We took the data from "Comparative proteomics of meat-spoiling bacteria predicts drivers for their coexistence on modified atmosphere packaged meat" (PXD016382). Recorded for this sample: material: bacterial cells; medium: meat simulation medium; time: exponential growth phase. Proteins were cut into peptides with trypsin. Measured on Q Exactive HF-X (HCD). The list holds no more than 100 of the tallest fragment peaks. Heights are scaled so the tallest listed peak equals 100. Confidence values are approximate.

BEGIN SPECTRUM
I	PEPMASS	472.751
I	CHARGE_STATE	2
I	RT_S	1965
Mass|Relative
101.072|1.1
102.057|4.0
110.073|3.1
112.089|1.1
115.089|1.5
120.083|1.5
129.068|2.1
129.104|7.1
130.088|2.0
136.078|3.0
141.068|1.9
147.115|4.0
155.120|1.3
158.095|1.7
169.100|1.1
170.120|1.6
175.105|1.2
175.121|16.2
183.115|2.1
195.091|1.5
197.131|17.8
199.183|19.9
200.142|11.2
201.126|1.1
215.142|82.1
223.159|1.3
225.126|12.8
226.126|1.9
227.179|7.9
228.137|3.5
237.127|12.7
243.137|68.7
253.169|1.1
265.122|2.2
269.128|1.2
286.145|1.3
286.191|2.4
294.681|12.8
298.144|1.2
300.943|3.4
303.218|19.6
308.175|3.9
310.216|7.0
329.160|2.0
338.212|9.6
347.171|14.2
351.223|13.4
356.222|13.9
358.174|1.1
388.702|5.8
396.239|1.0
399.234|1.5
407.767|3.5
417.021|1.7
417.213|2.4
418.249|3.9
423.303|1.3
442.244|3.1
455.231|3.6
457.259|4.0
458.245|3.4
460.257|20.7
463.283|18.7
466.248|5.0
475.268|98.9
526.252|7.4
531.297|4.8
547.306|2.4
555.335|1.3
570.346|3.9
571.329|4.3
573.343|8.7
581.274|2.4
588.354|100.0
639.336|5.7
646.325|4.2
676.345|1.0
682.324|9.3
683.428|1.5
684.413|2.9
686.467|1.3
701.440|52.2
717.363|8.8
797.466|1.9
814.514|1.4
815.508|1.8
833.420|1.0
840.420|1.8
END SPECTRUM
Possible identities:
- NLADAAVDR (confidence 90%)
Modified residues: none
Molecular formula: C38H65N13O15
Calculated monoisotopic mass: 943.4723 Da
Matched intensity: 9%
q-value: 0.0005
Taxon: Leuconostoc gelidum
Precursor neutral mass: 943.487 Da
Order taken from the database: N1-L2, A6-D8
Labelled peaks: 112.089 -> imm. R-NH3; 158.095 -> y1-NH3; 175.121 -> y1; 200.142 -> a2; 228.137 -> b2; 442.244 -> y4-H2O; 460.257 -> y4; 531.297 -> y5; 646.325 -> y6; 717.363 -> y7
Probable co-eluting peptide: ELIIGDRK (2+), giving 147.115 -> y1; 243.137 -> b2; 303.218 -> y2; 356.222 -> b3; 418.249 -> y3; 475.268 -> y4; 588.354 -> y5; 701.440 -> y6; 797.466 -> b7